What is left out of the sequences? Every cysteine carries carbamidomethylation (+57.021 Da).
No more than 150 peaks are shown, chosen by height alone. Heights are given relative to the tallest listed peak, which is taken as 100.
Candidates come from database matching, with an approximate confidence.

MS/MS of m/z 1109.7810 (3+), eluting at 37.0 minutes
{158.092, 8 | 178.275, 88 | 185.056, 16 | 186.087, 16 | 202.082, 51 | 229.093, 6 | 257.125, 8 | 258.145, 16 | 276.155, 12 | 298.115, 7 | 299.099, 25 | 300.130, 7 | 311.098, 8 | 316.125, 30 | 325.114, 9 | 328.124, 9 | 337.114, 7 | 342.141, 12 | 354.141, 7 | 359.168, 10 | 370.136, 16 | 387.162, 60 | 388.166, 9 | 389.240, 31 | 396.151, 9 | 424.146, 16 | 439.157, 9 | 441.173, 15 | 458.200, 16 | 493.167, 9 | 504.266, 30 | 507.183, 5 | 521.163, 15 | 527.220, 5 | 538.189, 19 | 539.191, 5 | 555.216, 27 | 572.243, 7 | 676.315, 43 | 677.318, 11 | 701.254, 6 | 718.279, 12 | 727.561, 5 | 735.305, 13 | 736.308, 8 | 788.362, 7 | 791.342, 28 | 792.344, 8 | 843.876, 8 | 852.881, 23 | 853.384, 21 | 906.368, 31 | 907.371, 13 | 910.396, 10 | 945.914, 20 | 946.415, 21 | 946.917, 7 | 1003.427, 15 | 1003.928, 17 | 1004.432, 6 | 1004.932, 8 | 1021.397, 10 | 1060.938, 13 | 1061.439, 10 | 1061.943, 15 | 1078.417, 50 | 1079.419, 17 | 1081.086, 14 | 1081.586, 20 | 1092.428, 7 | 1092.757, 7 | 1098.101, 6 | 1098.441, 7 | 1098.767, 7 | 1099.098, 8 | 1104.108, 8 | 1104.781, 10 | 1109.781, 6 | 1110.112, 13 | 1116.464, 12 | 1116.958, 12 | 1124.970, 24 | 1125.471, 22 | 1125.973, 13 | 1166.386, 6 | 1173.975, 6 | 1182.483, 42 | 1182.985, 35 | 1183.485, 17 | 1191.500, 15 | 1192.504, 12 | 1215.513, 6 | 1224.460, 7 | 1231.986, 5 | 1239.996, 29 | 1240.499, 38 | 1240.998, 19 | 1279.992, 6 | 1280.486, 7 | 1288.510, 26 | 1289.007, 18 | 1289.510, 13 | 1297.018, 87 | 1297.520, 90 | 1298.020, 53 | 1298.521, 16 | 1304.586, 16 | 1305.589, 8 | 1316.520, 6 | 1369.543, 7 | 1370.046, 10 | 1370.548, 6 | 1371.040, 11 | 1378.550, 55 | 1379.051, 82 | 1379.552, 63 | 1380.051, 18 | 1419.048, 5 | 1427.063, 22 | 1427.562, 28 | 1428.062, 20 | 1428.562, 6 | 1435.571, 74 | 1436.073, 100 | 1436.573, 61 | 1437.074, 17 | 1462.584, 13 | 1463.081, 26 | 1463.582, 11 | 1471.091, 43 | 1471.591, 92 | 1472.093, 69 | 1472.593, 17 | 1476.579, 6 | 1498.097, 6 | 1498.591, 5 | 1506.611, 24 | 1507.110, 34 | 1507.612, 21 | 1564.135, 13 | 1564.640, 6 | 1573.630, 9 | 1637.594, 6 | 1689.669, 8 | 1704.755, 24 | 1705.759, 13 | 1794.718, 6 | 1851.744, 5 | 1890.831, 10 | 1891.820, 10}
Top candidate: SNNAANYNDDQDDADERDLLGDDDGDDLEK
Reliability: firm
Mods: none | Theoretical neutral mass: 3326.3203 Da | Error: +0.3 ppm | Species: Saccharomyces cerevisiae | Measured neutral mass: 3326.321 Da | Peptide ends: one end was not made by the enzyme | Order taken from the database: S1-N2, R17-D18, G25-D26, E29-K30
Assignments: 158.092 [int. NA-CO]; 185.056 [b2-NH3+]; 186.087 [int. NA]; 202.082 [b2+]; 229.093 [int. NN]; 257.125 [int. NAA]; 258.145 [y2-H2O+]; 276.155 [y2+]; 298.115 [b3-H2O+]; 299.099 [b3-NH3+]; 300.130 [int. NNA]; 316.125 [b3+]; 359.168 [a4+]; 370.136 [b4-NH3+]; 387.162 [b4+]; 388.166 [b4+ iso1]; 389.240 [y3+]; 441.173 [b5-NH3+]; 458.200 [b5+]; 504.266 [y4+]; 507.183 [int. NYND]; 555.216 [b6-NH3+]; 572.243 [b6+]; 676.315 [y6+]; 677.318 [y6+ iso1]; 718.279 [b7-NH3+]; 735.305 [b7+]; 736.308 [b7+ iso1]; 788.362 [y14++]; 791.342 [y7+]; 792.344 [y7+ iso1]; 843.876 [y15-H2O++]; 852.881 [y15++]; 853.384 [y15++ iso1]; 906.368 [y8+]; 907.371 [y8+ iso1]; 910.396 [y16++]; 945.914 [y17++]; 946.415 [y17++ iso1]; 946.917 [y17++ iso2]; 1003.427 [y18++]; 1003.928 [y18++ iso1]; 1004.432 [y18++ iso2]; 1004.932 [y18++ iso3]; 1021.397 [y9+]; 1060.938 [y19++]; 1061.439 [y19++ iso1]; 1061.943 [y19++ iso2]; 1078.417 [y10+]; 1079.419 [y10+ iso1]; 1104.108 [precursor-NH3+++]; 1109.781 [precursor+++]; 1110.112 [precursor+++ iso1]; 1116.464 [b20-H2O++]; 1116.958 [b20-H2O++ iso1]; 1124.970 [y20++]; 1125.471 [y20++ iso1]; 1125.973 [y20++ iso2]; 1173.975 [y21-NH3++]; 1182.483 [y21++]; 1182.985 [y21++ iso1]; 1183.485 [y21++ iso2]; 1191.500 [y11+]; 1192.504 [y11+ iso1]; 1239.996 [y22++]; 1240.499 [y22++ iso1]; 1240.998 [y22++ iso2]; 1288.510 [y23-NH3++]; 1289.007 [y23-NH3++ iso1]; 1289.510 [y23-NH3++ iso2]; 1297.018 [y23++]; 1297.520 [y23++ iso1]; 1298.020 [y23++ iso2]; 1298.521 [y23++ iso3]; 1304.586 [y12+]; 1305.589 [y12+ iso1]; 1369.543 [y24-H2O++]; 1370.046 [y24-H2O++ iso1]; 1370.548 [y24-H2O++ iso2]; 1371.040 [y24-H2O++ iso3]; 1378.550 [y24++]; 1379.051 [y24++ iso1]; 1379.552 [y24++ iso2]; 1380.051 [y24++ iso3]; 1427.063 [y25-NH3++]; 1427.562 [y25-NH3++ iso1]; 1428.062 [y25-NH3++ iso2]; 1428.562 [y25-NH3++ iso3]; 1435.571 [y25++]; 1436.073 [y25++ iso1]; 1436.573 [y25++ iso2]; 1437.074 [y25++ iso3]; 1462.584 [y26-NH3++]; 1463.081 [y26-NH3++ iso1]; 1463.582 [y26-NH3++ iso2]; 1471.091 [y26++]; 1471.591 [y26++ iso1]; 1472.093 [y26++ iso2]; 1472.593 [y26++ iso3]; 1498.097 [y27-NH3++]; 1498.591 [y27-NH3++ iso1]; 1506.611 [y27++]; 1507.110 [y27++ iso1]; 1507.612 [y27++ iso2]; 1704.755 [y15+]; 1705.759 [y15+ iso1]; 1890.831 [y17+]; 1891.820 [y17+ iso1]

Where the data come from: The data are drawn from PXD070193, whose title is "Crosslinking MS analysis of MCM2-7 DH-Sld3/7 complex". The origin of the sample is Saccharomyces cerevisiae. Sample details: run type: fraction series; material: purified MCM2-7 double hexamer-Sld3/Sld7 protein complex; treatment: BS3 crosslinking; dose: 5 mM BS3; extract: tryptic peptides, size exclusion enriched crosslinked peptides; fraction: SEC fraction 7. The protease used was trypsin. The experiment used Orbitrap Fusion Lumos as its mass spectrometer.